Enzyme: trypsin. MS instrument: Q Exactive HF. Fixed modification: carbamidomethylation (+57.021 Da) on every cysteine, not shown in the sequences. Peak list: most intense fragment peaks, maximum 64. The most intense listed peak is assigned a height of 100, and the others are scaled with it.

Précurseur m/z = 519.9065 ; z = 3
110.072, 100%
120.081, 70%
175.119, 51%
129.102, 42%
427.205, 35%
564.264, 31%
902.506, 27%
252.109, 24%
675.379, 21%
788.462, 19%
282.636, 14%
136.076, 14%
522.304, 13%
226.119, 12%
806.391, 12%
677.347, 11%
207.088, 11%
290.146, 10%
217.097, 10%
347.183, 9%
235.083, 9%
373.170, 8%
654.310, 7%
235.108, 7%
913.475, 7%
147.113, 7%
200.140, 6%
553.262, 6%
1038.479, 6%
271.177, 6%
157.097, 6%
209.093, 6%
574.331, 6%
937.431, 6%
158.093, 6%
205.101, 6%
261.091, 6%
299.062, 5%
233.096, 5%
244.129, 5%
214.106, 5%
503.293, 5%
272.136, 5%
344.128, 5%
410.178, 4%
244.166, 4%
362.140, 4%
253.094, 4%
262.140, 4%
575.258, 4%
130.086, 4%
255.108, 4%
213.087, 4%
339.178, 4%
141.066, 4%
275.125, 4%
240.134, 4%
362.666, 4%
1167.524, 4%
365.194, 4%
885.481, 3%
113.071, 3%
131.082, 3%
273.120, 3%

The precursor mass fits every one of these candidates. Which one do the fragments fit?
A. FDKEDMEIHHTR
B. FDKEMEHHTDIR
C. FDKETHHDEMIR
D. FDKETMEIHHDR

Selected: D, FDKETMEIHHDR. Count the b and y ions that match: 3 for A, 3 for B, 4 for C and 12 for D.

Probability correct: 99%
Fragment ions:
- immonium H, 110.07
- immonium F, 120.08
- y1-NH3, 158.09
- y1, 175.12
- y3-H2O^2+, 205.10
- y3^2+, 214.11
- int. TM, 233.10
- a2, 235.11
- int. DK, 244.13
- b4-NH3^2+, 252.11
- int. HD, 253.09
- int. ME, 261.09
- y2-H2O, 272.14
- y2-NH3, 273.12
- int. HH, 275.13
- y4^2+, 282.64
- y2, 290.15
- y5^2+, 339.18
- int. ETM-H2O, 344.13
- int. ETM, 362.14
- int. DKE, 373.17
- y3-NH3, 410.18
- y3, 427.21
- y4, 564.26
- y9-H2O^2+, 575.26
- y5, 677.35
- y6, 806.39
- y7, 937.43
- y8, 1038.48
- y9, 1167.52